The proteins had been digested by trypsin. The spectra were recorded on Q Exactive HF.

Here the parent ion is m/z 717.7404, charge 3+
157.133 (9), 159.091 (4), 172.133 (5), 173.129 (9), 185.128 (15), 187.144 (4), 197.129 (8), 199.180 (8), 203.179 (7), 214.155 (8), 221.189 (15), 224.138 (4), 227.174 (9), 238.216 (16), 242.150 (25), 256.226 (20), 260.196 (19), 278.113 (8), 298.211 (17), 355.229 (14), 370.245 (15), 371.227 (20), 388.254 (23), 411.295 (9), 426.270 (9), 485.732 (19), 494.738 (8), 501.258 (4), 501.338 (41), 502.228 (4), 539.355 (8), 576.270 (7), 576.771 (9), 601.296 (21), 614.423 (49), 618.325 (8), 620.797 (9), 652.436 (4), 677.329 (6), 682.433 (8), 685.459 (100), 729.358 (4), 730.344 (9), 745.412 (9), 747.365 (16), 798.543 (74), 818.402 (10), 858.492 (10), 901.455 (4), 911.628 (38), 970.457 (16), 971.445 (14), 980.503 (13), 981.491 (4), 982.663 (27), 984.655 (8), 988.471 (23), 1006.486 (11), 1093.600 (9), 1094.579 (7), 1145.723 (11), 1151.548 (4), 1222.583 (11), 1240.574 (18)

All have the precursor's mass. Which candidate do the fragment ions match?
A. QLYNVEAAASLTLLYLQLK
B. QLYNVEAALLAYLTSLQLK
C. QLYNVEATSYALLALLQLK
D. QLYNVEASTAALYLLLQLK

QLYNVEATSYALLALLQLK, option C. The number of matched b and y ions is 7 for A, 7 for B, 15 for C and 10 for D.

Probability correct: 99%
Peak identities:
y2 260.20
y3 388.25
y4 501.34
y5 614.42
y6 685.46
y7 798.54
y8 911.63
y9 982.66
y10 1145.72
b2 242.15
b5 618.33
b6 747.37
b7 818.40
b9 1006.49
b11 1240.57
y3-H2O 370.25
y3-NH3 371.23
b2-H2O 224.14
b4-NH3 502.23
b5-NH3 601.30
b6-H2O 729.36
b6-NH3 730.34
b9-H2O 988.47
a2 214.16
internal AL-CO 157.13
internal AL 185.13
internal LL-CO 199.18
internal LL 227.17
internal YN 278.11
internal ALL 298.21
internal LLAL 411.30
internal ALLQ 426.27